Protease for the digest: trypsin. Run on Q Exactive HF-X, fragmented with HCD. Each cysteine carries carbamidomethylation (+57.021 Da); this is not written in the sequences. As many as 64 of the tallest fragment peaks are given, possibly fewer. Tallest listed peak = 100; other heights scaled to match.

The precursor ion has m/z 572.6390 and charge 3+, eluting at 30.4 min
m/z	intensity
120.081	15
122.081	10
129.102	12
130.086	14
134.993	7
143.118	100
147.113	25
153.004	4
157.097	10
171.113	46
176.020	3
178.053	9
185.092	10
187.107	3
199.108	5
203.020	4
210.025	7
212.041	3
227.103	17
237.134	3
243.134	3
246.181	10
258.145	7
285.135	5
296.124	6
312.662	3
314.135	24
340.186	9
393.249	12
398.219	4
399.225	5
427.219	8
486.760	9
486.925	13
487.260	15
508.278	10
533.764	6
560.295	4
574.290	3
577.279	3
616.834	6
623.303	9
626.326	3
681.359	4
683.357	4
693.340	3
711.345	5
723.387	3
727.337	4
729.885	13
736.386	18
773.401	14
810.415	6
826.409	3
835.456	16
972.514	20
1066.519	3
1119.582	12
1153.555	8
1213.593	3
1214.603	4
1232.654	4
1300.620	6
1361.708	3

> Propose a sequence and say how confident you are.
AVSPELFHVIDDFVK
Confidence in the match: very high, 99%

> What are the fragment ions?
120.081 imm. F, 129.102 y1-H2O, 130.086 y1-NH3, 143.118 a2, 147.113 y1, 157.097 internal-SP-CO, 171.113 b2, 185.092 internal-SP, 187.107 internal-VS, 199.108 internal-PE-CO, 227.103 internal-PE, 237.134 internal-HV, 243.134 internal-EL, 246.181 y2, 258.145 b3, 285.135 internal-FH, 296.124 internal-SPE-H2O, 314.135 internal-SPE, 340.186 internal-PEL, 393.249 y3, 398.219 internal-LFH, 427.219 internal-SPEL, 486.760 y8++, 486.925 y12+++, 487.260 y12+++ iso1, 508.278 y4, 560.295 y9++, 616.834 y10++, 623.303 y5, 681.359 y11++, 723.387 internal-PELFHV, 729.885 y12++, 736.386 y6, 773.401 y13++, 835.456 y7, 972.514 y8, 1119.582 y9, 1361.708 y11